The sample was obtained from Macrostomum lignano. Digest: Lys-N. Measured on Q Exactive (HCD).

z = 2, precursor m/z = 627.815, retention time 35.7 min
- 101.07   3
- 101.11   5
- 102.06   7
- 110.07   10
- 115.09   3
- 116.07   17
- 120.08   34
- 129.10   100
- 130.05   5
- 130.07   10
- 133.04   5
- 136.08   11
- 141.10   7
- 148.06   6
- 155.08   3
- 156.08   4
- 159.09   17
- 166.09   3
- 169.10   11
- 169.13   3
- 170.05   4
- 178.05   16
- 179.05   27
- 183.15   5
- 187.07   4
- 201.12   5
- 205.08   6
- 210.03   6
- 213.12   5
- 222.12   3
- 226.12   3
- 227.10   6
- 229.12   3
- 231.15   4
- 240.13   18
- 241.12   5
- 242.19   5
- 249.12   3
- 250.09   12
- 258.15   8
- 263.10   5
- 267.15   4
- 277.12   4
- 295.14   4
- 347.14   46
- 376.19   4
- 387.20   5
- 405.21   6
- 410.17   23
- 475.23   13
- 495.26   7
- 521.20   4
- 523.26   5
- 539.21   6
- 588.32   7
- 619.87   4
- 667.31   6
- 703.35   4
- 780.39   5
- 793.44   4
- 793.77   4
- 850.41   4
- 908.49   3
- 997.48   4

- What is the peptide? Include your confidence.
  KEFFDIKPAC[+57.0215] [99%]

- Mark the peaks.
  179.05 (y1); 250.09 (y2); 347.14 (y3); 475.23 (y4); 588.32 (y5); 703.35 (y6); 850.41 (y7); 997.48 (y8); 258.15 (b2); 405.21 (b3); 667.31 (b5); 780.39 (b6); 908.49 (b7); 240.13 (b2-H2O); 241.12 (b2-NH3); 387.20 (b3-H2O); 101.11 (a1); 376.19 (int. FDI); 410.17 (int. FFD); 523.26 (int. FFDI); 539.21 (int. EFFD); 102.06 (Imm-E); 120.08 (Imm-F); 133.04 (Imm-C(cam))

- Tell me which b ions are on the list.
  b2, b3, b5, b6 and b7.